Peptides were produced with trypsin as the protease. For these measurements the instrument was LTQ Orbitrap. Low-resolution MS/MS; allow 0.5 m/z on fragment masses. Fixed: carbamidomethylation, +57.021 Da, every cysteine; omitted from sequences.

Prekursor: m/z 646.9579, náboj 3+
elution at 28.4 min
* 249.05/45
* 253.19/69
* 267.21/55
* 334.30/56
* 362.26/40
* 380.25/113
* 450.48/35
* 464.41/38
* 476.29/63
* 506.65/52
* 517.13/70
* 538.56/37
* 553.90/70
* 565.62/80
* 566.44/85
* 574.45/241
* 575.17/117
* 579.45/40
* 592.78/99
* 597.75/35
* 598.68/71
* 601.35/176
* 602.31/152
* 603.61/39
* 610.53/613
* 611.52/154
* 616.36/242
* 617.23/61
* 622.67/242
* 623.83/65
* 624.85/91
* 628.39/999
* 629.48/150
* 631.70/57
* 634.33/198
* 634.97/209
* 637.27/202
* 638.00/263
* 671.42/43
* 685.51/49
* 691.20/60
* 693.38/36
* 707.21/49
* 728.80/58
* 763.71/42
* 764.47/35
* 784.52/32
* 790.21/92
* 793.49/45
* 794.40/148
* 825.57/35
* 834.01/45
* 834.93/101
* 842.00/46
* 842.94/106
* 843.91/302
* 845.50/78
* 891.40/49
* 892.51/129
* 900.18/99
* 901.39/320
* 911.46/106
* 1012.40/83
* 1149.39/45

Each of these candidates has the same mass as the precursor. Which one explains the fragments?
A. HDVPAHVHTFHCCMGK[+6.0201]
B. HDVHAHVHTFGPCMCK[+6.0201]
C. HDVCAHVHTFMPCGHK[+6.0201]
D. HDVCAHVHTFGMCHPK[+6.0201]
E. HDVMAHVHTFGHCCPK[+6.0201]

E, namely HDVMAHVHTFGHCCPK[+6.0201]. b and y ions matched: 4 for A, 4 for B, 7 for C, 8 for D and 21 for E.

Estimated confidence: very strong
Explained peaks:
mz,ion
253.19,b2
464.41,b8²⁺
566.44,y9-H2O²⁺
575.17,y9²⁺
601.35,y15³⁺
624.85,y10²⁺
685.51,b12²⁺
691.20,b6
693.38,y11²⁺
707.21,y5
728.80,y12²⁺
790.21,b7
794.40,y13²⁺
834.93,y14-H2O²⁺
843.91,y14²⁺
845.50,b14²⁺
892.51,y15-H2O²⁺
901.39,y15²⁺
911.46,y7
1012.40,y8
1149.39,y9